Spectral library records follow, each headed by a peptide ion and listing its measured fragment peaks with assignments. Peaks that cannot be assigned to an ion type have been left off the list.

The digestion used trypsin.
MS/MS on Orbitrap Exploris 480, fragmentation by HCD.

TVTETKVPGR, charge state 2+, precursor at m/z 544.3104
(102.055, 0.10) imm E | (173.129, 1.00) a2 | (175.119, 0.09) y1 |
(183.113, 0.02) b2-H2O | (201.124, 0.45) b2 | (203.103, 0.06) internal-TE-CO |
(212.139, 0.01) internal-TK-H2O | (213.087, 0.05) internal-TE-H2O | (230.150, 0.07) internal-TK |
(231.098, 0.16) internal-TE | (232.141, 0.02) y2 | (284.161, 0.06) b3-H2O |
(302.172, 0.10) b3 | (312.165, 0.03) y3-NH3 | (314.135, 0.02) internal-TET-H2O |
(320.204, 0.02) y6-H2O(2+) | (329.195, 0.49) y3 | (332.145, 0.05) internal-TET |
(359.196, 0.01) internal-ETK | (384.723, 0.06) y7-H2O(2+) | (385.216, 0.03) y7-NH3(2+) |
(393.728, 0.05) y7(2+) | (403.221, 0.01) a4 | (428.262, 0.28) y4 |
(431.216, 0.05) b4 | (435.246, 0.11) y8-H2O(2+) | (444.251, 0.93) y8(2+) |
(460.244, 0.02) internal-TETK | (484.780, 0.03) y9-H2O(2+) | (493.785, 0.12) y9(2+) |
(514.252, 0.04) b5-H2O | (535.305, 0.25) parent-H2O(2+) | (556.357, 0.24) y5 |
(642.349, 0.01) b6-H2O | (657.405, 0.48) y6 | (660.353, 0.02) b6 |
(741.422, 0.04) b7-H2O | (759.426, 0.11) b7 | (768.442, 0.02) y7-H2O |
(786.448, 0.30) y7 | (869.484, 0.05) y8-H2O | (887.496, 0.97) y8
Confidence in the match: 99%

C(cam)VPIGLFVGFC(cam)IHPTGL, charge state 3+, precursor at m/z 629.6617
(110.071, 0.12) imm H | (120.081, 1.00) imm F | (133.043, 0.14) a1 |
(171.113, 0.04) y2-H2O | (189.123, 0.04) y2 | (232.111, 0.34) a2 |
(260.106, 0.09) b2 | (268.165, 0.09) internal-PIG | (304.169, 0.05) internal-FVG |
(310.212, 0.07) internal-VPI | (365.126, 0.05) internal-GFC(cam) | (381.249, 0.10) internal-PIGL |
(387.226, 0.19) y4 | (411.181, 0.07) internal-C(cam)IH | (472.738, 0.05) y8(2+) |
(506.271, 0.08) y5-H2O | (524.284, 0.12) y5 | (527.267, 0.08) b5 |
(528.317, 0.09) internal-PIGLF | (558.249, 0.06) internal-FC(cam)IH | (637.371, 0.08) y6 |
(640.351, 0.38) b6 | (787.418, 0.35) b7 | (797.395, 0.25) y7 |
(943.505, 0.06) b9 | (944.470, 0.19) y8 | (1001.487, 0.59) y9 |
(1100.558, 0.11) y10
Confidence in the match: 99%